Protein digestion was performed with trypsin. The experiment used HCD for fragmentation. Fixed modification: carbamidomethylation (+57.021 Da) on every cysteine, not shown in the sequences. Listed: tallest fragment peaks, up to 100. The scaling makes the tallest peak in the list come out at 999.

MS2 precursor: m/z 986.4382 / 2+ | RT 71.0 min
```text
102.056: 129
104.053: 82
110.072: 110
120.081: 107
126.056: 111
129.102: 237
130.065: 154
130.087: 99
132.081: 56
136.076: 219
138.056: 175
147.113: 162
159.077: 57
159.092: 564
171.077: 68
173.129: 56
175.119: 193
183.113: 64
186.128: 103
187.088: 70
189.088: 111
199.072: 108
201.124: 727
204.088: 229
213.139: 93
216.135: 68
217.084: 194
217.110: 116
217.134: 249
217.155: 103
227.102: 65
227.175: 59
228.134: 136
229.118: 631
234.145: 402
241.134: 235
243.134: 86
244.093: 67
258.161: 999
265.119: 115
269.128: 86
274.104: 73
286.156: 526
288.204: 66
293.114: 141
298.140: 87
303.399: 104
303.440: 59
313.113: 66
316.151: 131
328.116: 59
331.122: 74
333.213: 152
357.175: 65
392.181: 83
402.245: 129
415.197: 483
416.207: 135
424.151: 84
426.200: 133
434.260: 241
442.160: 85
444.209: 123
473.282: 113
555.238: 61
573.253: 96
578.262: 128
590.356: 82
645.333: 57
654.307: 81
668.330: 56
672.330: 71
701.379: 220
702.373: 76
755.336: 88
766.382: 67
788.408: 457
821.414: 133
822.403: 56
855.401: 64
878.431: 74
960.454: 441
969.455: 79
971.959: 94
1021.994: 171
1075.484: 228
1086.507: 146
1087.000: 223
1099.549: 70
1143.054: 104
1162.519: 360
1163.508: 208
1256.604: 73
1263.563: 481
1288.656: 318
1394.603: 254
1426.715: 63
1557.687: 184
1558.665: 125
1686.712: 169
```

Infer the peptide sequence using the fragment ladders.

The precursor appears at m/z 986.4382 with charge 2+; its neutral mass is 1970.862 Da.

y series read C-terminus first; origin at water plus a proton (19.018):
y1 175.119: +156.101 = R
y2 288.204: +113.085 = L/I
y3 402.245: +114.041 = N
y4 473.282: +71.037 = A
y6 701.379: +228.097 = possibly D + L/I, or E + V, or M + P, or N + N
y7 788.408: +87.029 = S
y9 960.454: +172.046 = possibly D + G
y10 1075.484: +115.030 = D
y11 1162.519: +87.035 = S
y12 1263.563: +101.044 = T
y13 1394.603: +131.040 = M
y15 1686.712: +292.109 = possibly E + Y
Step from the final y ion to the whole peptide (MH+): 285.16 = possibly E + R, or V + W

With a proton (1.007) as the starting point, the b ladder from the N-terminus reads:
b2 286.156: +285.149 = possibly E + R, or V + W
b3 415.197: +129.041 = E
b4 578.262: +163.065 = Y

That gives (285.149 Da)EYMTSD(172.046 Da)S(228.097 Da)ANLR; these steps do not settle the rest. I and L are not distinguished.

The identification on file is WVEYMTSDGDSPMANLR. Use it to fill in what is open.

285.149 Da is WV, whose residues add up to 285.148.
172.046 Da is GD, whose residues add up to 172.048.
228.097 Da is PM, whose residues add up to 228.093.
Whole peptide: calculated 1970.850 Da, measured 1970.862.

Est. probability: 99%
Peak identities:
175.12 → y1
288.20 → y2
402.25 → y3
473.28 → y4
701.38 → y6
788.41 → y7
960.45 → y9
1075.48 → y10
1162.52 → y11
1263.56 → y12
1394.60 → y13
1686.71 → y15
286.16 → b2
415.20 → b3
578.26 → b4
573.25 → y11-NH3 2+
258.16 → a2
392.18 → internal VEY
424.15 → internal EYM
102.06 → Imm-E
104.05 → Imm-M
136.08 → Imm-Y
159.09 → Imm-W